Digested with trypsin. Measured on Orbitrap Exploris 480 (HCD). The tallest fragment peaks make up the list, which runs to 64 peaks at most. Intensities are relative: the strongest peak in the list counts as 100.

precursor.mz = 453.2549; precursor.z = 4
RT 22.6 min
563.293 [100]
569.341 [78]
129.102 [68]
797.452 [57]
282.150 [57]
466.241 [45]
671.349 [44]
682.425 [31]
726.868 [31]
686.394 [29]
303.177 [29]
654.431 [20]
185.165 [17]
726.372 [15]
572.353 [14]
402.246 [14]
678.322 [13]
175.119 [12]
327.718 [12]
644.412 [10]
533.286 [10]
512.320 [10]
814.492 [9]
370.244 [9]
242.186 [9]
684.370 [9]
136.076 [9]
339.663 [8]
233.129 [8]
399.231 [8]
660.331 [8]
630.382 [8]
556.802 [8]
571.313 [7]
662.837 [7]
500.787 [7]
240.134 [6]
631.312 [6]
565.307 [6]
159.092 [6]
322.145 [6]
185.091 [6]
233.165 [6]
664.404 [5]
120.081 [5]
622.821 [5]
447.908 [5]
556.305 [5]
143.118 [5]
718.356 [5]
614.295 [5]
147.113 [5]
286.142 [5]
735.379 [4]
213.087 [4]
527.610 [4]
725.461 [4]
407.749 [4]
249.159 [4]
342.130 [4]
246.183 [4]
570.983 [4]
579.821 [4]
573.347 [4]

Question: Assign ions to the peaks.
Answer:
mz,ion
159.092,imm(W)
175.119,y1
185.165,a2
342.130,internal-PDE
370.244,internal-LKQ
399.231,y7-NH3++
402.246,y3
407.749,y7++
447.908,y11+++
500.787,y8++
533.286,y13+++
556.305,y9-H2O++
556.802,y9-NH3++
565.307,y9++
570.983,y14+++
571.313,y14+++ 13C
572.353,y5
622.821,y10++
662.837,y11-NH3++
671.349,y11++
686.394,y6
726.372,y12-H2O++
726.868,y12-NH3++
735.379,y12++
814.492,y7

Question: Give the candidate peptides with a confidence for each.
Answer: VLKQPDEWKNGINIR
Assignment confidence: firm, 99%
Other possibilities: none found
Apparently also in the isolation window: IRELGIDPYGAR (3+, m/z 453.92): y3 303.177, y4 466.241, b4 512.320, y5 563.293, b5 569.341, y6 678.322, b6 682.425, b7 797.452